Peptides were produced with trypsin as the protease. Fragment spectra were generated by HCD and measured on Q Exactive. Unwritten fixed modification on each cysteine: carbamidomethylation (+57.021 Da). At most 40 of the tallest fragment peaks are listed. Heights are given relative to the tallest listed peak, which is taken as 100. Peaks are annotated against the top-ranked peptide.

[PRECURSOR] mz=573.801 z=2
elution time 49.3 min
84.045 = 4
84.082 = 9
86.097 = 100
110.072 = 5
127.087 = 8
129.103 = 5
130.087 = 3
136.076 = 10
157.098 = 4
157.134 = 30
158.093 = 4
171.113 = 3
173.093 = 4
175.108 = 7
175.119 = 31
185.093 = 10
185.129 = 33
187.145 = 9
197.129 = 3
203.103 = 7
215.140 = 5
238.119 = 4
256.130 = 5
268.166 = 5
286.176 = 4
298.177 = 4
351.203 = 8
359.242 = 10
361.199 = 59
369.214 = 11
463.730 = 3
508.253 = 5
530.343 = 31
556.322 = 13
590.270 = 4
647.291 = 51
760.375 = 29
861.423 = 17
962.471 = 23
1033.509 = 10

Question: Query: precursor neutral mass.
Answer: The calculation (m/z − 1.00728) × 2 returns 1145.587 Da.

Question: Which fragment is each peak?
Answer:
175.12 → y1
361.20 → y2
590.27 → y4
647.29 → y5
760.38 → y6
861.42 → y7
962.47 → y8
1033.51 → y9
185.13 → b2
286.18 → b3
158.09 → y1-NH3
508.25 → y9-H2O^2
268.17 → b3-H2O
369.21 → b4-H2O
157.13 → a2
171.11 → internal IG
173.09 → internal AT
175.11 → internal TT-CO
185.09 → internal TT-H2O
187.15 → internal TI-CO
197.13 → internal TI-H2O
203.10 → internal TT
215.14 → internal TI
86.10 → Imm-L/I

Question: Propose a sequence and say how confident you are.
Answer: IATTIGNDWR
Match probability: 0.99

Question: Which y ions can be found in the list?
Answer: y1, y2, y4, y5, y6, y7, y8 and y9.

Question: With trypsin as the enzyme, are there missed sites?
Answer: No missed cleavages.

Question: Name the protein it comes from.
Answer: Inhibitor of cysteine peptidase (HNP87_001713, A0A7J9NJQ8), residues 409 to 418; it is shared, with other genes numbering 13.